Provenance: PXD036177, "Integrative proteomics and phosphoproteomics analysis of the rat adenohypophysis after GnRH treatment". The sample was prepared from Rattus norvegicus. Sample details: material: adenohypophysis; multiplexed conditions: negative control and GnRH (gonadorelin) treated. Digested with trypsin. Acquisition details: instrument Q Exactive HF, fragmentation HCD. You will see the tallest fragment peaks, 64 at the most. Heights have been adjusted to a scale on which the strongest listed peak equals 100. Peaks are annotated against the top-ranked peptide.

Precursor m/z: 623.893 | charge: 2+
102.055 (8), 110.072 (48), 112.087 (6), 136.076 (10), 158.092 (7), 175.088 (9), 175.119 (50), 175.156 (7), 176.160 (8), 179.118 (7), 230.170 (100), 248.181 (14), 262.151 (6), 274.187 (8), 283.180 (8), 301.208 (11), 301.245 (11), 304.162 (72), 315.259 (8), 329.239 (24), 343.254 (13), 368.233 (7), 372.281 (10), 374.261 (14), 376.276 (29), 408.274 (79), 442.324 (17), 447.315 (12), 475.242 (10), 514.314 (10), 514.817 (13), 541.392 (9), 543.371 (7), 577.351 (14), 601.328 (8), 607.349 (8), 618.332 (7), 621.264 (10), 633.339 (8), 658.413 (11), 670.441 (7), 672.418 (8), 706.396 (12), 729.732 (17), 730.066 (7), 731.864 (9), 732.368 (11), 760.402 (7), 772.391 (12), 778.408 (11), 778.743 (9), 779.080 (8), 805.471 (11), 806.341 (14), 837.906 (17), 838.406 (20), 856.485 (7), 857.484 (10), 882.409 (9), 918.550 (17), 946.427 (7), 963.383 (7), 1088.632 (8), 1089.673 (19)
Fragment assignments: y1 +K(+229.16) at 376.276; y3 +SN at 577.351; y4 +E at 706.396; y5 +V at 805.471; y6 +L at 918.550; b1 +(+229.16)-V at 329.239; b2 +L at 442.324; b3 +V at 541.392; b4 +E at 670.441; a1 at 301.245; Imm-E at 102.055; tag ion at 230.170
Likeliest peptide: (+229.16)-VLVESNK(+229.16), probability 0.98
Elemental formula: C50[13C]8H101N11[15N]2O16
Intensity explained: 26%
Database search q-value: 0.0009
Organism: Rattus norvegicus
Order taken from the database: S5-N6